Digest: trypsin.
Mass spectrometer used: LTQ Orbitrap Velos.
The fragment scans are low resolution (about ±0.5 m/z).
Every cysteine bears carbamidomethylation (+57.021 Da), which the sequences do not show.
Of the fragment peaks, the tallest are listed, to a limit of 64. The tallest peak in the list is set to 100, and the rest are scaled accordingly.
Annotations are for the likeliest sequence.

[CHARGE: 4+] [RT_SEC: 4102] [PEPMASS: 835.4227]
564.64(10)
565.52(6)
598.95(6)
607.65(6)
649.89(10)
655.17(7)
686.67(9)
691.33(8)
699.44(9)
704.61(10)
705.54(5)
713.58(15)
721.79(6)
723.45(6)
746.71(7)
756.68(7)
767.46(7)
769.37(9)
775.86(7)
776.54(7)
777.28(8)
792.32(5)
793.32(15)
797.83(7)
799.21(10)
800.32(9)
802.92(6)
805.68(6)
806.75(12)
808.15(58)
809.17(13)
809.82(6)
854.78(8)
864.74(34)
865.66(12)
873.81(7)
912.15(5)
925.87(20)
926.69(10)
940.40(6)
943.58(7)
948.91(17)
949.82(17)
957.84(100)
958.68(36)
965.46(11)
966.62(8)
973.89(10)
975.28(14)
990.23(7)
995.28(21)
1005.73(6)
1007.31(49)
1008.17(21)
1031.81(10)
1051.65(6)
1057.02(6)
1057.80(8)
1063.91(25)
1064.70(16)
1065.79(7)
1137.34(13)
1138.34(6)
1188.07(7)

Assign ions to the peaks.
808.15: y13^2, 864.74: y14^2, 957.84: y15^2, 1007.31: y16^2, 1063.91: y17^2, 1137.34: y18^2, 723.45: b6, 965.46: b8, 713.58: b12^2, 806.75: b13^2

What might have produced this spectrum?
GIWHNDNKTFLVWINEEDHLRVISM(ox)QK (prob. 98%)

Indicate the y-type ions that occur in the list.
y13, y14, y15, y16, y17 and y18.

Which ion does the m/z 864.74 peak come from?
The peak at m/z 864.74 is the ion y14^2, which here means the last 14 residues (INEEDHLRVISMQK), charge 2+.